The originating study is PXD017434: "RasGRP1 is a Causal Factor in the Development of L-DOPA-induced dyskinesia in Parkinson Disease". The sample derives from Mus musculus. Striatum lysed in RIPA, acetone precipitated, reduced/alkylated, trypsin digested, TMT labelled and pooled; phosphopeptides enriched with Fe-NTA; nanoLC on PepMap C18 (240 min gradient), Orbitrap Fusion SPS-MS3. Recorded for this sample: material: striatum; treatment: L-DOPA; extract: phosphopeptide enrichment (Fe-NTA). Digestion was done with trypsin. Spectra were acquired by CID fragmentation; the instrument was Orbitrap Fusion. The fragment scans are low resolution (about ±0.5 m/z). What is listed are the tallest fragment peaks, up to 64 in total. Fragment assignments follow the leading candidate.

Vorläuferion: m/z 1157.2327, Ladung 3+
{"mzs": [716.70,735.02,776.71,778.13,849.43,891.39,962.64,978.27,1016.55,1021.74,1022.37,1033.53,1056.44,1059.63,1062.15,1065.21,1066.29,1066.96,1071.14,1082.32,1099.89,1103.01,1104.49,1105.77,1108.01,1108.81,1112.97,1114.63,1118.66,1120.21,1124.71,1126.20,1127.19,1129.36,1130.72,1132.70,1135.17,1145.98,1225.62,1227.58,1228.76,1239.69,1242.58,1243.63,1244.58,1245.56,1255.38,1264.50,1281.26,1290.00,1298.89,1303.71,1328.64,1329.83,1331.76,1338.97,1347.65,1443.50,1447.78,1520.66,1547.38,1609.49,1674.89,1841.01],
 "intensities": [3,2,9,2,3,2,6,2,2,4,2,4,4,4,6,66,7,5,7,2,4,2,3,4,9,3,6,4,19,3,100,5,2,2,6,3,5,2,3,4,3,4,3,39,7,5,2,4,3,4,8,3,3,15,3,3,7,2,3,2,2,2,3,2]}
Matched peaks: [(776.71, "y_5"), (891.39, "y_6 +D"), (962.64, "y_7 +A"), (1033.53, "y_8 +A"), (1329.83, "y_11 +PQA"), (1674.89, "y_14 +ESE"), (1065.21, "y_16^2 +PK(tmt)"), (1443.50, "y_24-H3PO4^2"), (1243.63, "b_11-H3PO4"), (849.43, "b_13-H3PO4^2"), (1022.37, "b_16-H3PO4^2"), (1298.89, "b_22-H3PO4^2"), (1124.71, "prec-H3PO4^3"), (1244.58, "b_11-H3PO4 M+1")]
Proposed peptide: (tmt)-AEGAGTEEEGT(ph)PK(tmt)ESEPQAAADATEVK(tmt)
Est. probability: 0.98
Modified residues: a TMT 6/10/11-plex tag on the N-terminus, phosphorylation on T11, a TMT 6/10/11-plex tag on K13 and a TMT 6/10/11-plex tag on K27; Formula: C134[13C]12H237N33[15N]3O58P; Error: +0.3 ppm; Source protein: Brain acid soluble protein 1 (Basp1, Q91XV3); Taxon: Mus musculus; Order not fixed by the main ion series: A1-T11, P12-K13, E14-E16, P17-A19, A23-K27